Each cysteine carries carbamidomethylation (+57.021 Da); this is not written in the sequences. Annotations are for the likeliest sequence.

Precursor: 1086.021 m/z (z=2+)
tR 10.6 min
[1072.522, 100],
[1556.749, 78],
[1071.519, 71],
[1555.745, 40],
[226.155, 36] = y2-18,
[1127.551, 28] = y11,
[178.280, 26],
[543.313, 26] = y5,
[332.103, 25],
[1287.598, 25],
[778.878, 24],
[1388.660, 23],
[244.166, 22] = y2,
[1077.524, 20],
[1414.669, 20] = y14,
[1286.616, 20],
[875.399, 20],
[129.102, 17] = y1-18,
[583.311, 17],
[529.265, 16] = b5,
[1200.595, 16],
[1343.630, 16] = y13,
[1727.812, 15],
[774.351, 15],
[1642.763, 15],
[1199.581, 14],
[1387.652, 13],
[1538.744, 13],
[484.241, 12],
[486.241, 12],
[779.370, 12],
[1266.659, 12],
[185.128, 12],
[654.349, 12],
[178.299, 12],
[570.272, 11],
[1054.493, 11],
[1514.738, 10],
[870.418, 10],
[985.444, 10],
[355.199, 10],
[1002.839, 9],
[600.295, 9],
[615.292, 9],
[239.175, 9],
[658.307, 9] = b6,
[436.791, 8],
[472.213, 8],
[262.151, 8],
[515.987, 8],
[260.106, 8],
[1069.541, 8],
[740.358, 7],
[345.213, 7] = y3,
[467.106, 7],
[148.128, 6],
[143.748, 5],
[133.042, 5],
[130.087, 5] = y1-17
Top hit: SSPKEEVASEPEEAASPTTPK - strong, 90%
PTMs: none; Molecular formula: C91H147N23O38; Theoretical neutral mass: 2170.0277 Da; Share of listed intensity explained: 19%; Bonds covered: 8 of 20; Protein match: Nucleolar protein 56 (Nop56, Q9D6Z1); Species: Mus musculus; Order not fixed by the main ion series: S1-E5, S9-E10, P11-S16, P17-T18, P20-K21
Further peaks fit a co-eluting peptide: LAVCGNPATSQPVTSSNHSSR (2+), giving b2 185.128, y2 262.151, y4 486.241, b6 615.292, y7 774.351, y8 875.399, y10 1071.519, y11 1199.581, y13 1387.652, y15 1555.745

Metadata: Source organism: Mus musculus. Conditions of this sample: material: chromatoid body from testis; genotype: Smg6 germ-cell conditional knockout (Ngn3-Cre); extract: DDX4 immunoprecipitation (chromatoid body isolation). Digestion: trypsin. Measured on LTQ Orbitrap Elite (HCD).